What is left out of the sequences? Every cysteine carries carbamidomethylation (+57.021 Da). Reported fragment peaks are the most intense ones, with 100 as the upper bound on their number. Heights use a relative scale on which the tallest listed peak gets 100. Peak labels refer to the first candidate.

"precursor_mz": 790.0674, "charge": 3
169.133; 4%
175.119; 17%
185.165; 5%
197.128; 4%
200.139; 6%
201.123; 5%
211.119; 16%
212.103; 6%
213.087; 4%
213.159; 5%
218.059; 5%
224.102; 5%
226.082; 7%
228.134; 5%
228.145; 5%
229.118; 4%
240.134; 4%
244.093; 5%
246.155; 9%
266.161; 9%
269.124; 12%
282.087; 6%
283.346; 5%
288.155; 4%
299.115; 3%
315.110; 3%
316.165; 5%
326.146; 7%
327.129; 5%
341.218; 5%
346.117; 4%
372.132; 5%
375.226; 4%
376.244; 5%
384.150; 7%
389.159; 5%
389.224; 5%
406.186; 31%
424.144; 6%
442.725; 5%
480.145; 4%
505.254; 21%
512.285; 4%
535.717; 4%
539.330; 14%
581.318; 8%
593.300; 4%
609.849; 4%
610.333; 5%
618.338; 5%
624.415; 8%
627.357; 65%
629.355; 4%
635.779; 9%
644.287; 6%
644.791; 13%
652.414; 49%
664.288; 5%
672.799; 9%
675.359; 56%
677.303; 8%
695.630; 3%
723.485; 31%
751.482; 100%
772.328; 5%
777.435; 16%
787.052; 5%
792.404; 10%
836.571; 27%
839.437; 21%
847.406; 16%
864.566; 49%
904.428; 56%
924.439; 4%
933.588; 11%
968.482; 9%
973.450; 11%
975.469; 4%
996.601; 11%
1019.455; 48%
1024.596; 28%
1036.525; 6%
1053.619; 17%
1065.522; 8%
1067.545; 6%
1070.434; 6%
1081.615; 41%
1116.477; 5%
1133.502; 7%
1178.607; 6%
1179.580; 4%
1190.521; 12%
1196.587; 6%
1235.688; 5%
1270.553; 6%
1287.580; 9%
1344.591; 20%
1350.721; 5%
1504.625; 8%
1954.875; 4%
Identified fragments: 175.119 y1, 185.165 int(LV-CO), 211.119 b2-NH3, 212.103 int(GPG), 213.159 int(LV), 218.059 int(CG), 228.145 b2, 246.155 y2, 269.124 int(PGN), 315.110 int(CGP), 326.146 int(GPGN), 372.132 int(CGPG), 376.244 b7++, 384.150 int(PGNN[+0.9840]), 389.159 y3-NH3, 406.186 y3, 505.254 y4, 539.330 b5, 618.338 y5, 624.415 a6, 635.779 y13-NH3++, 644.287 y13++, 652.414 b6, 664.288 y14-NH3++, 672.799 y14++, 675.359 y6, 723.485 a7, 751.482 b7, 836.571 a8, 847.406 y8, 864.566 b8, 904.428 y9, 996.601 a9, 1019.455 y10, 1024.596 b9, 1053.619 a10, 1081.615 b10, 1116.477 y11-NH3, 1133.502 y11, 1190.521 y12, 1235.688 b12, 1270.553 y13-NH3, 1287.580 y13, 1344.591 y14, 1504.625 y15
Ranked matches:
#1 ARPTLLVICGPGNN[+0.9840]GGDGLVCAR - 95%
Modifications: deamidation on N14; Bond coverage: 18 of 22; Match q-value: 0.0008; From protein: NAD(P)H-hydrate epimerase (APOA1BP, A0A8C4ER03); Protein positions: 104-126; Species: Dicentrarchus labrax

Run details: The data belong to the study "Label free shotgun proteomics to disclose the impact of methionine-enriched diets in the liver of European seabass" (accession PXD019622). The sample originates from Dicentrarchus labrax. Digestion of the proteins employed trypsin. Acquisition instrument: Q Exactive.